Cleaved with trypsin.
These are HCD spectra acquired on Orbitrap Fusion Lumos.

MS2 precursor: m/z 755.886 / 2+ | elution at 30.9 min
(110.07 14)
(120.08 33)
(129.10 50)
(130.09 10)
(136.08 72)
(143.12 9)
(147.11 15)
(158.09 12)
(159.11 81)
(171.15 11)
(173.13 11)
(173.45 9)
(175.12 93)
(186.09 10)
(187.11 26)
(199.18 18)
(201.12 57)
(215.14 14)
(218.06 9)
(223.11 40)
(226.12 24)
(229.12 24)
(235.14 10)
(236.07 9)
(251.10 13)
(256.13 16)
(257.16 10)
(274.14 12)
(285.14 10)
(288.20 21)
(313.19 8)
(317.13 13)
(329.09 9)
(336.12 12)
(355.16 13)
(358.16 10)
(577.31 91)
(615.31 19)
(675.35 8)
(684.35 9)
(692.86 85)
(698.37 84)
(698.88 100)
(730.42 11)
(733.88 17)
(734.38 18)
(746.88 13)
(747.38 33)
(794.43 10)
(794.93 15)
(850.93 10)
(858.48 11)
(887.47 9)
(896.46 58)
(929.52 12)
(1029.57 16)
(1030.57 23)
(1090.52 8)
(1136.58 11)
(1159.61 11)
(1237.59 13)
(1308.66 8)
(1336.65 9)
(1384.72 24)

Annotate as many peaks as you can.
175.12  y1 +R
896.46  y7
577.31  y9^2+ +TR
698.37  y11^2+ +IE
229.12  b2 +DI
358.16  b3 +E
615.31  b5 +TR
1090.52  b9
1237.59  b10 +F
1336.65  b11 +V
158.09  y1-17
257.16  y2-17
1136.58  y9-17
201.12  a2
1308.66  a11
746.88  precursor-18^2+
747.38  precursor-17^2+
120.08  immonium F
136.08  immonium Y
698.88  y11^2+ M+1

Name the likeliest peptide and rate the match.
DIETRPNYTFVR
Confidence in the match: very high, 99%

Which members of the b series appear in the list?
b2, b3, b5, b9, b10 and b11.

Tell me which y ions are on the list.
y1, y7, y9 and y11.